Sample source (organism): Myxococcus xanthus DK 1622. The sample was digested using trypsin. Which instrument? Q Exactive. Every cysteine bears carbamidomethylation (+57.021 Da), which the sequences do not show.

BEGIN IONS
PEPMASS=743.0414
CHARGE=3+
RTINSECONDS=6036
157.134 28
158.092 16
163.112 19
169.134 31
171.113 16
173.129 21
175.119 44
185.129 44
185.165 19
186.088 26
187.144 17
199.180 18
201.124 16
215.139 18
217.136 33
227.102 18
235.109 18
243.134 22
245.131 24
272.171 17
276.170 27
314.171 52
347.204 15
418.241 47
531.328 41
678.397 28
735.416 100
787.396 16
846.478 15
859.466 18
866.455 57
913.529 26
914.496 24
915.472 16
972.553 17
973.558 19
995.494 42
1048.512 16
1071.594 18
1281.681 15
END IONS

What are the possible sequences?
IAEIYAGSLENAEMGFLAATR, 99%

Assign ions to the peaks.
157.13: a2, 158.09: y1-NH3, 173.13: int(SL-CO), 175.12: y1, 185.13: b2, 186.09: int(NA), 201.12: int(SL), 215.14: int(EI-CO), 235.11: int(YA), 243.13: int(EI), 276.17: y2, 314.17: b3, 347.20: y3, 418.24: y4, 531.33: y5, 678.40: y6, 735.42: y7, 787.40: b8-H2O, 866.46: y8, 995.49: y9, 1048.51: y10-H2O

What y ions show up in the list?
y1, y2, y3, y4, y5, y6, y7, y8 and y9.

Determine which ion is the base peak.
The signal at m/z 735.416 is annotated y7: the last 7 residues (GFLAATR), charge 1+.

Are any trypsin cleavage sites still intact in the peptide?
None.

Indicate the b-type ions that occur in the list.
b2 and b3.